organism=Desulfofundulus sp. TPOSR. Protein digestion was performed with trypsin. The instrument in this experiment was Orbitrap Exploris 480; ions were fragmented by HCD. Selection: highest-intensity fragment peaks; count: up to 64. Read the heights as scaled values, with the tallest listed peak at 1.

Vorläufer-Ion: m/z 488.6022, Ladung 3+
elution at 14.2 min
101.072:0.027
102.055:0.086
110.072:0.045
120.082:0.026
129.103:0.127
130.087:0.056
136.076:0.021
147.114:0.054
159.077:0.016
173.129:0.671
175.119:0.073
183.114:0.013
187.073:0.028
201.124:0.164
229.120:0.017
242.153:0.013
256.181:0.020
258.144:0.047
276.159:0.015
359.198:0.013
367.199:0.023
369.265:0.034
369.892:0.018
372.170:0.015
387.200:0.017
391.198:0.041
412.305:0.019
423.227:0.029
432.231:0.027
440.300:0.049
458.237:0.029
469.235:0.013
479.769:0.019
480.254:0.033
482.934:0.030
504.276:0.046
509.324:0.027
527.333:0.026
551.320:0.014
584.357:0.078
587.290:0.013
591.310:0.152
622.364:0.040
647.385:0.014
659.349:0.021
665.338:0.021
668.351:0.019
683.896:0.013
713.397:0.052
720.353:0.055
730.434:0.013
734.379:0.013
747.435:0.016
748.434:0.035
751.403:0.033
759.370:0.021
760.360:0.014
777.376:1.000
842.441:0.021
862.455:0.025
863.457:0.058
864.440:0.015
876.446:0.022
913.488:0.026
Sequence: RVLASGEEAKFEK
Match confidence: very strong, 99%
Modified residues: none; Theoretical neutral mass: 1462.7780 Da; Error: +4.6 ppm; Bonds covered: 11 of 12; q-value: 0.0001
Interpreted peaks: y1 at 147.114; y2 at 276.159; y3 at 423.227; y4 at 551.320; y5 at 622.364; y6 at 751.403; y8(2+) at 469.235; b2 at 256.181; b3 at 369.265; b4 at 440.300; b5 at 527.333; b6 at 584.357; b7 at 713.397; b8 at 842.441; b9 at 913.488; b12(2+) at 659.349; y1-H2O at 129.103; y1-NH3 at 130.087; y2-H2O at 258.144; y6-NH3 at 734.379; y6-H2O(2+) at 367.199; b5-H2O at 509.324; a4 at 412.305; p-NH3(3+) at 482.934; immonium E at 102.055; immonium F at 120.082